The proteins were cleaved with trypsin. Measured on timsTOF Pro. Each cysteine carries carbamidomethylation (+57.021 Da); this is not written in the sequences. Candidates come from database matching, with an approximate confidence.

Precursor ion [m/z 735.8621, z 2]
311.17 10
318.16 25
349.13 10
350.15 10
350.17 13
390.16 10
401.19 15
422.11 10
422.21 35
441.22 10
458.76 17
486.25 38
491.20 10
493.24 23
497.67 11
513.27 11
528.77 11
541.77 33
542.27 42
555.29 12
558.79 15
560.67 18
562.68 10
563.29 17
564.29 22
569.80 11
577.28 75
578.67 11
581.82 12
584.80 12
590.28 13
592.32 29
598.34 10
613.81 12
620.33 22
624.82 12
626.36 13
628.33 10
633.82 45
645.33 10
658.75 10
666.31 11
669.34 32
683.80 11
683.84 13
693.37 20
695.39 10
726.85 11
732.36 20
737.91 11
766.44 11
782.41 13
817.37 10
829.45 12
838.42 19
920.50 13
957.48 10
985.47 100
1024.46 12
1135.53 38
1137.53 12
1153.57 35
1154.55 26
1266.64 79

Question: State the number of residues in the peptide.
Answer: It has 14 residues.

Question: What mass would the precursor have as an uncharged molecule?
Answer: The calculation (m/z − 1.00728) × 2 returns 1469.710 Da.

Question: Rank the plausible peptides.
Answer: QGHVGLTYEPALAD (0.99)

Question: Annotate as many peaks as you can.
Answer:
ion	m/z
y(3)	318.16
internal-YEP	390.16
b(4)	422.21
y(5)	486.25
b(9) 2+	493.24
b(10) 2+	541.77
b(11) 2+	577.28
b(6)	592.32
b(12)-H2O 2+	624.82
b(12) 2+	633.82
b(13) 2+	669.34
b(7)	693.37
prec-H2O 2+	726.85
b(8)-H2O	838.42
a(9)	957.48
b(9)	985.47
b(11)	1153.57
b(12)	1266.64

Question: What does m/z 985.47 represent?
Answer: The peak at m/z 985.47 belongs to b(9), i.e. the first 9 residues (QGHVGLTYE), charge 1+.

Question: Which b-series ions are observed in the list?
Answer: b4, b6, b7, b9, b10, b11, b12 and b13.

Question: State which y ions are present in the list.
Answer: y3 and y5.